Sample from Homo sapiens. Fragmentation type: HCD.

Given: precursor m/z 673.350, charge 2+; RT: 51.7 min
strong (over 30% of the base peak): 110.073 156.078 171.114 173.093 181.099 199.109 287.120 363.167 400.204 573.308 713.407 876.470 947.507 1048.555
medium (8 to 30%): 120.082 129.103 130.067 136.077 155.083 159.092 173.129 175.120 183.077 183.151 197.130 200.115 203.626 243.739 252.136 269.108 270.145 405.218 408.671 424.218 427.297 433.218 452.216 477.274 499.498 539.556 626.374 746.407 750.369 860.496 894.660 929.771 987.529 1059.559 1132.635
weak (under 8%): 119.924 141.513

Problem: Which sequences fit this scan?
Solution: EAPTAYSLLIMH
Conf.: firm
Next best: -

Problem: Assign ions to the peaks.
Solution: {"156.078": "y1+", "287.120": "y2+", "400.204": "y3+", "626.374": "y5+", "713.407": "y6+", "876.470": "y7+", "947.507": "y8+", "1048.555": "y9+", "573.308": "y10++", "269.108": "y2-H2O+", "183.077": "b2-H2O+", "452.216": "b5-H2O+", "173.093": "a2+", "270.145": "a3+", "171.114": "internal PT-CO", "181.099": "internal PT-H2O", "199.109": "internal PT", "427.297": "internal SLLI", "477.274": "internal YSLL", "110.073": "imm(H)", "136.077": "imm(Y)"}

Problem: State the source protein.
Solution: Amidophosphoribosyltransferase (PPAT, Q06203), residues 179 to 190.

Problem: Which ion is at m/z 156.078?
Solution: What appears at m/z 156.078 is y1+, namely the last residue (H), charge 1+.

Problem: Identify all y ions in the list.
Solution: y1, y2, y3, y5, y6, y7, y8, y9 and y10.